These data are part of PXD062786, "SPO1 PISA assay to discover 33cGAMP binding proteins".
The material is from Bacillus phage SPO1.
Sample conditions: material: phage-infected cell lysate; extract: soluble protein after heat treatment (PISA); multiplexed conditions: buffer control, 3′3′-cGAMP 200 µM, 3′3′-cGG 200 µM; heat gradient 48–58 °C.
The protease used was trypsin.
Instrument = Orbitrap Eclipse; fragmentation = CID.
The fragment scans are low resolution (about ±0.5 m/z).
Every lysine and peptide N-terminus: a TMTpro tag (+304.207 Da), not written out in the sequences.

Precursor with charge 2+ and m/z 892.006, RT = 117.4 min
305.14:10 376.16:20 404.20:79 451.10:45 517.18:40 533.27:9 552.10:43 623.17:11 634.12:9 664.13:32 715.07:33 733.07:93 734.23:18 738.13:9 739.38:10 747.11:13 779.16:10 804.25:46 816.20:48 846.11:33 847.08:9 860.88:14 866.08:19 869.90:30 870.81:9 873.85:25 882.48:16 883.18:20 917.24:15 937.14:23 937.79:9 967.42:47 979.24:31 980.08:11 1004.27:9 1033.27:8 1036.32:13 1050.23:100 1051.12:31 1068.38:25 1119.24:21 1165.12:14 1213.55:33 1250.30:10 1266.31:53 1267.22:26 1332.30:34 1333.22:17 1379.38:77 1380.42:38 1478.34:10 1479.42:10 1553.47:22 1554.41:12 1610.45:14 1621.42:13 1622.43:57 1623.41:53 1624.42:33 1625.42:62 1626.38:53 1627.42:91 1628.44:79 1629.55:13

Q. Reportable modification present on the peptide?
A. Nope.

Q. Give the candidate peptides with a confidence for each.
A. VITDAYTYTK
Estimated confidence: high, 99%
Next best: none

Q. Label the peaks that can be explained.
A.
| m/z | ion |
|---|---|
| 376.16 | a1 |
| 404.20 | b1 |
| 451.10 | y1 |
| 517.18 | b2 |
| 552.10 | y2 |
| 715.07 | y3 |
| 733.07 | b4 |
| 734.23 | b4 M+1 |
| 804.25 | b5 |
| 816.20 | y4 |
| 967.42 | b6 |
| 979.24 | y5 |
| 980.08 | y5 M+1 |
| 1033.27 | y6-17 |
| 1050.23 | y6 |
| 1051.12 | y6 M+1 |
| 1068.38 | b7 |
| 1165.12 | y7 |
| 1266.31 | y8 |
| 1267.22 | y8 M+1 |
| 1332.30 | b9 |
| 1333.22 | b9 M+1 |
| 1379.38 | y9 |
| 1380.42 | y9 M+1 |